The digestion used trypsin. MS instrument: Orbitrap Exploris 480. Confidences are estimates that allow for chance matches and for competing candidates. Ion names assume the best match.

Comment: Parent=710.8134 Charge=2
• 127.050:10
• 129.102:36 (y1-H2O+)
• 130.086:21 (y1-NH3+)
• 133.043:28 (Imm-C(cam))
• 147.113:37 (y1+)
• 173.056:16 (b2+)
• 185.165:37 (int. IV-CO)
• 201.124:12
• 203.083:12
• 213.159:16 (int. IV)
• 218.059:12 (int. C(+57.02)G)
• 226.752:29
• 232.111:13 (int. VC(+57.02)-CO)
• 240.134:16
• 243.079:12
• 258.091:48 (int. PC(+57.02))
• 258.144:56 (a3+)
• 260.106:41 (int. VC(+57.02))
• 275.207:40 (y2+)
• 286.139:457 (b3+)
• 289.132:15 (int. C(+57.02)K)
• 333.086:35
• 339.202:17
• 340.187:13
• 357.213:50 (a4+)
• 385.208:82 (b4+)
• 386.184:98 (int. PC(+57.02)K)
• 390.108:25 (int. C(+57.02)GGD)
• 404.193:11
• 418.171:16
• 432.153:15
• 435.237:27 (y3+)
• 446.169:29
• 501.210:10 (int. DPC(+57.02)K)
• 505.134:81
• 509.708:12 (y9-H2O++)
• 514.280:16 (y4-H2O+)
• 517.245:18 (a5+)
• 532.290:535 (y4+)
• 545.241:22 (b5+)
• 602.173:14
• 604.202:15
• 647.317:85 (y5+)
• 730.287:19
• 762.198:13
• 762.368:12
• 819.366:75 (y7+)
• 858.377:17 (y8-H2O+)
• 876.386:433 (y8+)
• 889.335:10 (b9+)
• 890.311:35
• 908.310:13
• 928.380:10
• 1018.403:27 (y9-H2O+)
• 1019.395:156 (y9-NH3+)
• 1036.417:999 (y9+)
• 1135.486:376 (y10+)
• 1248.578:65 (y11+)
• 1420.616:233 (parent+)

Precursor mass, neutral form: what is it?
Neutral mass: 1419.612 Da; formula: (m/z − 1.00728) × 2.

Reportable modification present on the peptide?
Yes. Modification entry: carbamidomethylation on C5 and carbamidomethylation on C11.

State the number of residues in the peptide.
13 residues.

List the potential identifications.
GDIVC(+57.02)GGDDPC(+57.02)KK, firm

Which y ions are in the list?
y1, y2, y3, y4, y5, y7, y8, y9, y10 and y11.

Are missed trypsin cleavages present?
1 (after K12).

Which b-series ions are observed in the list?
b2, b3, b4, b5 and b9.